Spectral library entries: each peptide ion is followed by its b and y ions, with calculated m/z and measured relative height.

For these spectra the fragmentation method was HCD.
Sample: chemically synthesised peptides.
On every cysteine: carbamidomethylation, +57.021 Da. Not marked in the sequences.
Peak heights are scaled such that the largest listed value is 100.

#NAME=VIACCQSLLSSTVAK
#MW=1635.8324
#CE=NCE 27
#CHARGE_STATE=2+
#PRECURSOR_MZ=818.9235
│ m/z │ rel. int. │ Annotation │
│ 147.113 │ 12 │ y1 │
│ 213.160 │ 68 │ b2 │
│ 218.150 │ 25 │ y2 │
│ 284.197 │ 26 │ b3 │
│ 317.218 │ 11 │ y3 │
│ 418.266 │ 15 │ y4 │
│ 444.228 │ 11 │ b4 │
│ 505.298 │ 20 │ y5 │
│ 592.330 │ 75 │ y6 │
│ 597.313 │ 18 │ y11^2 │
│ 604.258 │ 4 │ b5 │
│ 677.329 │ 56 │ y12^2 │
│ 705.414 │ 52 │ y7 │
│ 712.847 │ 52 │ y13^2 │
│ 732.317 │ 6 │ b6 │
│ 769.389 │ 22 │ y14^2 │
│ 905.530 │ 77 │ y9 │
│ 932.433 │ 10 │ b8 │
│ 1033.589 │ 48 │ y10 │
│ 1045.517 │ 9 │ b9 │
│ 1193.620 │ 83 │ y11 │
│ 1353.650 │ 47 │ y12 │
│ 1424.687 │ 100 │ y13 │
//

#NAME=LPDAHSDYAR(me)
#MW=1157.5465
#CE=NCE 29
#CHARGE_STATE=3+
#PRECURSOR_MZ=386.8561
│ m/z │ rel. int. │ Annotation │
│ 189.135 │ 17 │ y1 │
│ 211.144 │ 2 │ b2 │
│ 260.172 │ 7 │ y2 │
│ 381.680 │ 61 │ y6^2 │
│ 417.199 │ 36 │ y7^2 │
│ 423.235 │ 41 │ y3 │
│ 474.712 │ 54 │ y8^2 │
│ 523.239 │ 69 │ y9^2 │
│ 538.262 │ 25 │ y4 │
│ 625.294 │ 100 │ y5 │
│ 762.353 │ 27 │ y6 │
│ 833.390 │ 17 │ y7 │
│ 948.417 │ 15 │ y8 │
//

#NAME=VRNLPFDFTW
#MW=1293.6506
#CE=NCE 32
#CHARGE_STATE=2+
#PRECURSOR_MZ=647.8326
│ m/z │ rel. int. │ Annotation │
│ 205.097 │ 41 │ y1 │
│ 256.177 │ 2 │ b2 │
│ 290.682 │ 3 │ b5^2 │
│ 306.145 │ 37 │ y2 │
│ 370.220 │ 7 │ b3 │
│ 421.730 │ 8 │ b7^2 │
│ 483.304 │ 32 │ b4 │
│ 495.264 │ 3 │ b8^2 │
│ 545.788 │ 6 │ b9^2 │
│ 580.357 │ 2 │ b5 │
│ 727.425 │ 14 │ b6 │
│ 812.361 │ 4 │ y6 │
│ 842.452 │ 100 │ b7 │
│ 989.520 │ 35 │ b8 │
│ 1090.568 │ 29 │ b9 │
//

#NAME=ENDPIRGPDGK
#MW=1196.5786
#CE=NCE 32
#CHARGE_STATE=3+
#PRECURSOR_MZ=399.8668
│ m/z │ rel. int. │ Annotation │
│ 147.113 │ 16 │ y1 │
│ 204.134 │ 98 │ y2 │
│ 208.611 │ 2 │ y4^2 │
│ 244.093 │ 1 │ b2 │
│ 315.172 │ 22 │ y6^2 │
│ 319.161 │ 6 │ y3 │
│ 371.714 │ 28 │ y7^2 │
│ 416.214 │ 8 │ y4 │
│ 420.240 │ 100 │ y8^2 │
│ 473.235 │ 21 │ y5 │
│ 477.754 │ 14 │ y9^2 │
│ 534.775 │ 3 │ y10^2 │
│ 629.337 │ 11 │ y6 │
│ 742.421 │ 11 │ y7 │
│ 839.473 │ 7 │ y8 │
//

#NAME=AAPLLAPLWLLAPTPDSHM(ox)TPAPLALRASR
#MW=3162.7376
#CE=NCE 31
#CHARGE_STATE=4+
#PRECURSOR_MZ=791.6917
│ m/z │ rel. int. │ Annotation │
│ 143.081 │ 4 │ b2 │
│ 175.119 │ 4 │ y1 │
│ 240.134 │ 19 │ b3 │
│ 333.188 │ 1 │ y3 │
│ 353.218 │ 23 │ b4 │
│ 442.277 │ 1 │ y8^2 │
│ 466.302 │ 33 │ b5 │
│ 479.598 │ 1 │ y13^3 │
│ 508.609 │ 3 │ y14^3 │
│ 526.322 │ 6 │ y10^2 │
│ 537.340 │ 25 │ b6 │
│ 576.846 │ 5 │ y11^2 │
│ 579.302 │ 25 │ y16^3 │
│ 612.984 │ 2 │ y17^3 │
│ 645.335 │ 22 │ y18^3 │
│ 650.364 │ 5 │ y12^2 │
│ 669.014 │ 17 │ y19^3 │
│ 706.709 │ 5 │ y20^3 │
│ 718.893 │ 3 │ y13^2 │
│ 744.404 │ 3 │ y21^3 │
│ 747.476 │ 1 │ b8 │
│ 762.409 │ 25 │ y14^2 │
│ 806.430 │ 3 │ y22^3 │
│ 819.923 │ 2 │ y15^2 │
│ 868.449 │ 18 │ y16^2 │
│ 876.476 │ 5 │ y24^3 │
│ 900.155 │ 1 │ y25^3 │
│ 918.973 │ 4 │ y17^2 │
│ 967.499 │ 100 │ y18^2 │
│ 1003.018 │ 48 │ y19^2 │
│ 1059.560 │ 37 │ y20^2 │
│ 1116.102 │ 16 │ y21^2 │
│ 1209.142 │ 11 │ y22^2 │
│ 1265.684 │ 2 │ y23^2 │
│ 1314.210 │ 2 │ y24^2 │
//

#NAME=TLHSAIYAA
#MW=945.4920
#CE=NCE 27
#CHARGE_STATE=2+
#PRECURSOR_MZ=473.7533
│ m/z │ rel. int. │ Annotation │
│ 161.092 │ 76 │ y2 │
│ 312.179 │ 2 │ b6^2 │
│ 324.155 │ 9 │ y3 │
│ 352.198 │ 9 │ b3 │
│ 393.711 │ 8 │ b7^2 │
│ 429.229 │ 6 │ b8^2 │
│ 439.230 │ 7 │ b4 │
│ 510.267 │ 36 │ b5 │
│ 623.351 │ 100 │ b6 │
│ 786.414 │ 100 │ b7 │
│ 857.452 │ 23 │ b8 │
//

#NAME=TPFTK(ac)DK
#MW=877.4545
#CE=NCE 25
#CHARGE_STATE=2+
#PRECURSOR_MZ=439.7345
│ m/z │ rel. int. │ Annotation │
│ 147.113 │ 2 │ y1 │
│ 199.108 │ 11 │ b2 │
│ 262.140 │ 2 │ y2 │
│ 340.684 │ 9 │ y5^2 │
│ 346.176 │ 3 │ b3 │
│ 389.211 │ 100 │ y6^2 │
│ 432.245 │ 6 │ y3 │
│ 533.293 │ 20 │ y4 │
│ 680.361 │ 42 │ y5 │
│ 732.356 │ 2 │ b6 │
│ 777.414 │ 13 │ y6 │
//

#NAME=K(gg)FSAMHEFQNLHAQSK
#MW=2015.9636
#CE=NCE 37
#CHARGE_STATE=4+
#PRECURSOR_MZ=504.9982
│ m/z │ rel. int. │ Annotation │
│ 147.113 │ 45 │ y1 │
│ 234.145 │ 61 │ y2 │
│ 285.653 │ 33 │ y5^2 │
│ 342.195 │ 8 │ y6^2 │
│ 362.203 │ 27 │ y3 │
│ 390.214 │ 5 │ b2 │
│ 433.241 │ 85 │ y4 │
│ 446.890 │ 29 │ y11^3 │
│ 463.246 │ 6 │ y8^2 │
│ 473.216 │ 7 │ b7^2 │
│ 490.570 │ 10 │ y12^3 │
│ 514.249 │ 11 │ y13^3 │
│ 536.780 │ 15 │ y9^2 │
│ 543.260 │ 22 │ y14^3 │
│ 546.750 │ 8 │ b8^2 │
│ 548.283 │ 12 │ b4 │
│ 570.299 │ 100 │ y5 │
│ 592.283 │ 25 │ y15^3 │
│ 601.302 │ 16 │ y10^2 │
│ 610.779 │ 9 │ b9^2 │
│ 669.831 │ 39 │ y11^2 │
│ 679.323 │ 12 │ b5 │
│ 683.383 │ 24 │ y6 │
│ 735.351 │ 12 │ y12^2 │
│ 770.870 │ 8 │ y13^2 │
│ 797.426 │ 31 │ y7 │
│ 814.386 │ 26 │ y14^2 │
│ 925.485 │ 9 │ y8 │
│ 1072.553 │ 24 │ y9 │
│ 1201.596 │ 13 │ y10 │
//

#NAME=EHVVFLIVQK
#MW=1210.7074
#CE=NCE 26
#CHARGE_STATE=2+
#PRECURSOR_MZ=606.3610
│ m/z │ rel. int. │ Annotation │
│ 147.113 │ 17 │ y1 │
│ 267.109 │ 96 │ b2 │
│ 275.171 │ 22 │ y2 │
│ 366.177 │ 71 │ b3 │
│ 374.240 │ 33 │ y3 │
│ 419.745 │ 2 │ b7^2 │
│ 465.246 │ 19 │ b4 │
│ 469.279 │ 3 │ b8^2 │
│ 473.310 │ 5 │ y8^2 │
│ 487.324 │ 21 │ y4 │
│ 541.840 │ 36 │ y9^2 │
│ 600.408 │ 26 │ y5 │
│ 612.314 │ 12 │ b5 │
│ 725.398 │ 23 │ b6 │
│ 747.476 │ 66 │ y6 │
│ 838.482 │ 27 │ b7 │
│ 846.545 │ 100 │ y7 │
│ 937.551 │ 17 │ b8 │
│ 945.613 │ 98 │ y8 │
│ 1065.609 │ 4 │ b9 │
//